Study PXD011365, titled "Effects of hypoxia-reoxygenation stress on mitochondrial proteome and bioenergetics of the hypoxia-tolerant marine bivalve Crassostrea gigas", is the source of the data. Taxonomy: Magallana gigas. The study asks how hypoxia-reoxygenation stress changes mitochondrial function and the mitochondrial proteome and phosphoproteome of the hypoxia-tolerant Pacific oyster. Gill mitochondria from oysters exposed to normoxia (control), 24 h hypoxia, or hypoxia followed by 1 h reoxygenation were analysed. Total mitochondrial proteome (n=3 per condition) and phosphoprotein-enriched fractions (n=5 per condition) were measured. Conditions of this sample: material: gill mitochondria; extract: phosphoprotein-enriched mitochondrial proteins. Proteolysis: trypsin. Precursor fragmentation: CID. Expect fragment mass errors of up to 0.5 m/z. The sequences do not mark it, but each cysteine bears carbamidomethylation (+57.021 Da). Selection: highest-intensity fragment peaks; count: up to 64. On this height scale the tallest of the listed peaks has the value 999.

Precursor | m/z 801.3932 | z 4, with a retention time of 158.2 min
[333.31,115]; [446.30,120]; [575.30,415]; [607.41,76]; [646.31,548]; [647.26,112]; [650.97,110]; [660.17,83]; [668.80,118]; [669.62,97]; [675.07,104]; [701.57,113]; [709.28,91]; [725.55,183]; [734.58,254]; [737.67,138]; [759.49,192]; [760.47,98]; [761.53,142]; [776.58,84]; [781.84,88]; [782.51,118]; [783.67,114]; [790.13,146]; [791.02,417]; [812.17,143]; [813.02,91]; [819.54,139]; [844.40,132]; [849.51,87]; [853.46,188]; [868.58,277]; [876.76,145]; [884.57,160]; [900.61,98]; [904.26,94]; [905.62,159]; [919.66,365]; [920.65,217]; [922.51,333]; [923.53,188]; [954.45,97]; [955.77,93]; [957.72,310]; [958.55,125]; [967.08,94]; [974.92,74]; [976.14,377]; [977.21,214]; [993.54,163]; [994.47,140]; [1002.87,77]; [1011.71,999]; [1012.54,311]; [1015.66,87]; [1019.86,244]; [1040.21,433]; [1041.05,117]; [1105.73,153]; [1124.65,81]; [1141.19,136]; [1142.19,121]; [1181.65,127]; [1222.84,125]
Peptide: VLTEAGTKEDEYMIGEAIAGMAYLAELDAK, 99%
Chemical formula: C140H224N32O49S2
Protein match: Uncharacterized protein (A0A8W8M9W7)
Location: 232-261
Peaks accounted for:
- y3, 333.31
- y4, 446.30
- y5, 575.30
- y6, 646.31
- y6 iso1, 647.26
- b12(2+), 668.80
- b13(2+), 734.58
- y7, 759.49
- y7 iso1, 760.47
- b14(2+), 791.02
- y16(2+), 812.17
- b15(2+), 819.54
- y17(2+), 868.58
- b17(2+), 919.66
- y8, 922.51
- y8 iso1, 923.53
- b18-H2O(2+), 967.08
- b18(2+), 976.14
- y9, 993.54
- b19(2+), 1011.71
- y19(2+), 1015.66
- b20(2+), 1040.21
- b21(2+), 1105.73
- y10, 1124.65
- b22(2+), 1141.19
- y11, 1181.65
- b23(2+), 1222.84